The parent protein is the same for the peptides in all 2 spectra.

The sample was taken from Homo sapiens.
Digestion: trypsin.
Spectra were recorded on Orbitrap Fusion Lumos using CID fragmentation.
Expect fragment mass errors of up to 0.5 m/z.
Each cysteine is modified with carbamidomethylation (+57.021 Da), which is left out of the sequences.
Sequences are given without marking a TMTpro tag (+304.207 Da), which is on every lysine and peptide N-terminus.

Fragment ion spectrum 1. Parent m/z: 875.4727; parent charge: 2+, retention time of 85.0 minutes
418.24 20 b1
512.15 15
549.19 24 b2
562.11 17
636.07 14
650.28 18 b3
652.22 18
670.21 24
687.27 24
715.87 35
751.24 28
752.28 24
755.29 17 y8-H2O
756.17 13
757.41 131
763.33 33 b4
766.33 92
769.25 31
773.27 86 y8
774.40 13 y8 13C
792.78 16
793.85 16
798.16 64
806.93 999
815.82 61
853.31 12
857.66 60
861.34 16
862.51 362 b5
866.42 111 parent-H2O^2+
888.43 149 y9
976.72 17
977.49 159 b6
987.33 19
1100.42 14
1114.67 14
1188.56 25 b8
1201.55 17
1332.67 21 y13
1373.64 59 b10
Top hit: IMTLVDPNGQGTVT 0.99

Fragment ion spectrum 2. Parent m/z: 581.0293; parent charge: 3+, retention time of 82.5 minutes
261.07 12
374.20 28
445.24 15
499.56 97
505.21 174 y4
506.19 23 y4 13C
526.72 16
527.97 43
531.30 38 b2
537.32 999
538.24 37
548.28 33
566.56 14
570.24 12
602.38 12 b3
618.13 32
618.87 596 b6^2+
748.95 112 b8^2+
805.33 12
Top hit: ILASDKPYIL 0.99

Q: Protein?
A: Alpha-actinin-2 (ACTN2, P35609).

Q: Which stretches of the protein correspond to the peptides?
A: IMTLVDPNGQGTVT (797-810), ILASDKPYIL (837-846).

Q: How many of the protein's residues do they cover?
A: Coverage = 24/894 residues = 3%.